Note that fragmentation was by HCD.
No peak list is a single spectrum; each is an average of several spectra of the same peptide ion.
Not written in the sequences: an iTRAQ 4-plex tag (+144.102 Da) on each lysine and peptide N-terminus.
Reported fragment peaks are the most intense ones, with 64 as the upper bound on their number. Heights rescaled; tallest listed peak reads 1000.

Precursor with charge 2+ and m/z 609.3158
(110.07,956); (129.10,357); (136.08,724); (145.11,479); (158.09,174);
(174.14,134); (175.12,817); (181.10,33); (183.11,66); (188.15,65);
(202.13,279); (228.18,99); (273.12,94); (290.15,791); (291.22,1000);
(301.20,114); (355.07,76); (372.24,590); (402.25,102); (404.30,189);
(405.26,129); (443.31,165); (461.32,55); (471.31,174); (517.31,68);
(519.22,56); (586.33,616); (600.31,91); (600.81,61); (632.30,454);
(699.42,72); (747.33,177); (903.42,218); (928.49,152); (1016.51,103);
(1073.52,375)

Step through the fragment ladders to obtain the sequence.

Precursor: m/z 609.3158; charge: 2+; neutral mass: 1216.617 Da.

y series from the C-terminal end, starting value H2O + H+ (19.018):
y1 175.12: +156.10 = R
y2 290.15: +115.03 = D
y4 519.22: +229.07 = maybe D + N; order not shown
y5 632.30: +113.08 = L/I
y6 747.33: +115.03 = D
y ion 903.42: +156.09 = maybe R, or G + V; order not shown
y ion 1016.51: +113.09 = L/I
Intact peptide (MH+) less the final y ion: 201.11 = G with the terminal +144.10

With a proton (1.007) as the starting point, the b ladder from the N-terminus reads:
b1 202.13: +201.12 = G with the terminal +144.10
b3 372.24: +170.11 = maybe A + V, or G + L/I; order not shown
b4 471.31: +99.07 = V
b5 586.33: +115.02 = D
b6 699.42: +113.09 = L/I
b8 928.49: +229.07 = maybe D + N; order not shown
MH+ minus water minus the last b ion: 271.12 = maybe D + R; order not shown

Across the two ladders, b 372.24 to the complement of y 903.42: 57.03 = G

Partial sequence: GLGVDL<229.07>DR. Leu and Ile weigh the same, so both are written L.

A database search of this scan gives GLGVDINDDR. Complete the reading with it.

ND accounts for the 229.07 gap (calc. 229.070).
Its calculated mass is 1216.617 Da, and the precursor gives 1216.617.

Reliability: 99%
Assignments: cleaved tag = 145.11; y1-NH3 = 158.09; a1 = 174.14; y1 = 175.12; b1 = 202.13; y2-NH3 = 273.12; y2 = 290.15; b3 = 372.24; a4 = 443.31; b4 = 471.31; y4 = 519.22; b5 = 586.33; precursor-H2O 2+ = 600.31; precursor-NH3 2+ = 600.81; y5 = 632.30; b6 = 699.42; y6 = 747.33; y8 = 903.42; b8 = 928.49; y9 = 1016.51